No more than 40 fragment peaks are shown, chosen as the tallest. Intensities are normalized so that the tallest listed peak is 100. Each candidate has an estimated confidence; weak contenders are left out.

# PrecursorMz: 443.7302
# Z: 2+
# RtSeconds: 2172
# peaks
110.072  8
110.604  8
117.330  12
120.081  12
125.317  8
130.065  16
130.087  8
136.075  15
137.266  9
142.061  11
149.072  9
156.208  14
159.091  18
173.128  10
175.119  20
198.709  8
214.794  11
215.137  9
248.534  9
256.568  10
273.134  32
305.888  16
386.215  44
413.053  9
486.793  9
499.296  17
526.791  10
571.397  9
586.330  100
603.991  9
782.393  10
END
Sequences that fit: {"NWSLPNR": "95%"}
Modified residues: none | Monoisotopic mass: 885.4457 Da | Precursor mass error: +0.2 ppm | Share of listed intensity explained: 47% | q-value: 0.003 | Protein's organism: Homo sapiens | Precursor neutral mass: 885.446 Da | Residues the ladder does not order: N1-W2, P5-N6
Fragment matches: 159.091 immonium W; 175.119 y(1); 273.134 a(2); 386.215 y(3); 499.296 y(4); 586.330 y(5)

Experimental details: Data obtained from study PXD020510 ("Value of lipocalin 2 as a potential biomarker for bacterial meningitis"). Species of origin: Homo sapiens. Experimental condition: material: cerebrospinal fluid. Cleavage enzyme: trypsin. The peptides were measured on Q Exactive HF.